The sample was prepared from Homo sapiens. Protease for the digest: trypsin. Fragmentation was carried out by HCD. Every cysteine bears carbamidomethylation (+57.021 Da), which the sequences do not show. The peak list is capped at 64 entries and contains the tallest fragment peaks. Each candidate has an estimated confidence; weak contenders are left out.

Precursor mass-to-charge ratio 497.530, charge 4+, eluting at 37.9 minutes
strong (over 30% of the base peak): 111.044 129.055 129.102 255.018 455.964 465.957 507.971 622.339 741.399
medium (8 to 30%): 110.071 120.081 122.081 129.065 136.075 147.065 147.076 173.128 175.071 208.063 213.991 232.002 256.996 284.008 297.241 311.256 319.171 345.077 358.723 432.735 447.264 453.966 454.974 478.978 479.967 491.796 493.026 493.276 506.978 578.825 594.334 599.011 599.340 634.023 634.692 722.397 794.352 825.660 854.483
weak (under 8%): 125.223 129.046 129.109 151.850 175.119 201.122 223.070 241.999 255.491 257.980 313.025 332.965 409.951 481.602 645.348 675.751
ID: SSQIKTVSSSKIFFKGSR - confident
PTMs: none
Formula: C88H147N25O27
Calculated monoisotopic mass: 1986.0898 Da
Bond coverage: 13 of 17
Taxon: Homo sapiens
Measured neutral mass: 1986.091 Da
Residues whose order the peaks leave open: Q3-K5, G16-S17
Peak identities: 622.339: y11++; 741.399: y6; 319.171: y3; 722.397: y13++; 594.334: y5; 175.071: b2; 578.825: y10++; 493.276: precursor-NH3++++; 854.483: y7; 147.076: a2; 493.026: precursor-H2O++++; 634.023: y17+++; 447.264: y4; 120.081: imm F; 491.796: y8++; 645.348: b6; 175.119: y1